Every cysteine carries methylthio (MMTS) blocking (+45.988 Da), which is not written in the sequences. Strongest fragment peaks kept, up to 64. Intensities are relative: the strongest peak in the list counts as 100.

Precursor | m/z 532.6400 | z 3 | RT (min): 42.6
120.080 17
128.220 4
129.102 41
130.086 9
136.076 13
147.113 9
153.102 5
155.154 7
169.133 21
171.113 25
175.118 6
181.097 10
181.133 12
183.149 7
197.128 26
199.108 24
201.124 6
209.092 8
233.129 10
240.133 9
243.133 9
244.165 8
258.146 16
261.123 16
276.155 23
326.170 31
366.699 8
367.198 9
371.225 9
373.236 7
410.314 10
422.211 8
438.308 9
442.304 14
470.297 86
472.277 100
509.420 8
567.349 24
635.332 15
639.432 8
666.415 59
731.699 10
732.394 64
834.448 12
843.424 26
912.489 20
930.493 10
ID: KIEVPVPTPYPVEK
Estimated probability: 99%
Elemental formula: C76H122N16O21
Mass error: +0.7 ppm
Share of listed intensity explained: 79%
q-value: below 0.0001
Species: Diaphorina citri
Neutral mass: 1594.898 Da
Fragment matches: 129.102 y1-18 | 130.086 y1-17 | 136.076 Y immonium | 147.113 y1 | 169.133 int(VP-28) | 171.113 int(PT-28) | 181.097 int(PT-18) | 197.128 int(VP) | 199.108 int(PT) | 233.129 int(PY-28) | 243.133 int(IE) | 258.146 y2-18 | 261.123 int(PY) | 276.155 y2 | 326.170 int(EVP) | 366.699 y6(2+) | 371.225 b3 | 373.236 b7-18(2+) | 442.304 a4 | 470.297 b4 | 472.277 y4 | 567.349 b5 | 635.332 y5 | 666.415 b6 | 732.394 y6 | 912.489 y8-18 | 930.493 y8

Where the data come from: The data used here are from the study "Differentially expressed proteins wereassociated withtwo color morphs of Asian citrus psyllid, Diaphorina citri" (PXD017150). Origin (species): Diaphorina citri. enzyme=trypsin. MS used: Q Exactive.